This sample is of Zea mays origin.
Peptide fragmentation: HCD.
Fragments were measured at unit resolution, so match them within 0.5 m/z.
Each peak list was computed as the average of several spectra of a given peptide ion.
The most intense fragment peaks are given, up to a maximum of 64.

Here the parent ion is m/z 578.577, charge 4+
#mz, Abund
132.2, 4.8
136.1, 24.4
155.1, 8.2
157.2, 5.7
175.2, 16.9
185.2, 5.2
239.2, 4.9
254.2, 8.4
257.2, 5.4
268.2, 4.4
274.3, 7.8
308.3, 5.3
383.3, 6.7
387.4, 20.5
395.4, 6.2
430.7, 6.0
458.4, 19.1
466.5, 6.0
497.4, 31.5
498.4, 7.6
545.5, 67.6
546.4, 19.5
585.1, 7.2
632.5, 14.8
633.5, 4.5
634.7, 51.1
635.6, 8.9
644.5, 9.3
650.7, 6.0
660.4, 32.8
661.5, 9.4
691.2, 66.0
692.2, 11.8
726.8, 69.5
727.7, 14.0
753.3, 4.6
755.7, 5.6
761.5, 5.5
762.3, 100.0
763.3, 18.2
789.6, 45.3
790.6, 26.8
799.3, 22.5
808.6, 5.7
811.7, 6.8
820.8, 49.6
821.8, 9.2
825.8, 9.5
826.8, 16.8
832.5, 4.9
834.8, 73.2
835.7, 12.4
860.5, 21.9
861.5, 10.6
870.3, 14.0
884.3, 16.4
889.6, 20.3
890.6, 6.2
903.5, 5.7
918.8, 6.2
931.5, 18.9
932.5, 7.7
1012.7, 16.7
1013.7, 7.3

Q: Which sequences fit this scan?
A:
* RPENYEAAIVRPLSAVSALVR - 99%

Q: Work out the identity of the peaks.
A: {"136.1": "immonium Y", "157.2": "y_1-H2O", "175.2": "y_1", "254.2": "b_2", "257.2": "y_2-NH3", "274.3": "y_2", "383.3": "b_3", "387.4": "y_3", "395.4": "b_6 2+", "430.7": "b_7 2+", "458.4": "y_4", "497.4": "b_4", "498.4": "b_4 isotope", "545.5": "y_5", "546.4": "y_5 isotope", "585.1": "y_11 2+", "634.7": "y_12 2+", "644.5": "y_6", "650.7": "b_11 2+", "660.4": "b_5", "661.5": "b_5 isotope", "691.2": "y_13 2+", "726.8": "y_14 2+", "755.7": "b_13 2+", "761.5": "a_6", "762.3": "y_15 2+", "789.6": "b_6", "790.6": "b_6 isotope", "799.3": "b_14 2+", "825.8": "b_15-H2O 2+", "826.8": "y_16 2+", "832.5": "a_7", "834.8": "b_15 2+", "860.5": "b_7", "861.5": "b_7 isotope", "884.3": "b_16 2+", "903.5": "a_8", "931.5": "b_8", "932.5": "b_8 isotope", "1012.7": "y_10", "1013.7": "y_10 isotope"}

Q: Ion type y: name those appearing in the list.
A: y1, y2, y3, y4, y5, y6, y10, y11, y12, y13, y14, y15 and y16.